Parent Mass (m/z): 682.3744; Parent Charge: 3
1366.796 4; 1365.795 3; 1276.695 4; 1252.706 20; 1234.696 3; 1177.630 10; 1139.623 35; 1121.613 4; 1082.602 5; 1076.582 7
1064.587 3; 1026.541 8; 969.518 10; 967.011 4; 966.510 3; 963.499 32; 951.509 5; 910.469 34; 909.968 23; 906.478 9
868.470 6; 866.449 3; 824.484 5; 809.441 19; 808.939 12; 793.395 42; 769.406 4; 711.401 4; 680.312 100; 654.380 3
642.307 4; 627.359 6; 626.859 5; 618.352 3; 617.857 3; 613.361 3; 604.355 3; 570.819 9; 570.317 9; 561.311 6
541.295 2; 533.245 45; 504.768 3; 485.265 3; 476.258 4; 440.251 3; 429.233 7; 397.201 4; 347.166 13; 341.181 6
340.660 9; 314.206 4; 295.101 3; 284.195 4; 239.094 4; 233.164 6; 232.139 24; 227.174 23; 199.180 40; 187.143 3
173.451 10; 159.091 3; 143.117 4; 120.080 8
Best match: LLSDPDKVTIGLLFWDGR - 0.99
Modifications: none; Molecular formula: C95H149N23O27; Calculated mass: 2044.0993 Da; Precursor mass error: +1.0 ppm; Share of listed intensity explained: 91%; Backbone bonds with an ion: 14 of 17; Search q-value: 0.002; Neutral mass: 2044.101 Da
Peak labels:
y2+: 232.139
y3+: 347.166
y4+: 533.245
y5+: 680.312
y5++: 340.660
y6+: 793.395
y6++: 397.201
y7+: 906.478
y8+: 963.499
y9+: 1076.582
y10+: 1177.630
y11+: 1276.695
y14++: 808.939
y15++: 866.449
y16++: 909.968
y17++: 966.510
b2+: 227.174
b3+: 314.206
b4+: 429.233
b7+: 769.406
b8+: 868.470
b9+: 969.518
b9++: 485.265
b10+: 1082.602
b11+: 1139.623
b11++: 570.317
b12+: 1252.706
b12++: 626.859
b13+: 1365.795
b9-H2O+: 951.509
b9-H2O++: 476.258
b10-H2O+: 1064.587
b11-H2O+: 1121.613
b11-H2O++: 561.311
b12-H2O+: 1234.696
b12-H2O++: 617.857
a2+: 199.180
internal IGL: 284.195
internal PDK: 341.181
internal PDKV: 440.251
internal PDKVT: 541.295
internal PDKVTI: 654.380
imm(F): 120.080
imm(W): 159.091
b11++ iso1: 570.819
b12++ iso1: 627.359
y14++ iso1: 809.441
y16++ iso1: 910.469
y17++ iso1: 967.011
b13+ iso1: 1366.796

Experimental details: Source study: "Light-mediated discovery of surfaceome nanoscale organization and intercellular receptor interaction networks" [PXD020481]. Sample conditions: organism: Homo sapiens; material: purified holo-transferrin coupled to thiorhodamine singlet oxygen generator; biocytin-hydrazide: 5 mM; method: nanoLC reversed phase C18, Orbitrap Fusion Lumos, data-dependent acquisition. The digestion used trypsin. Fragmented using HCD.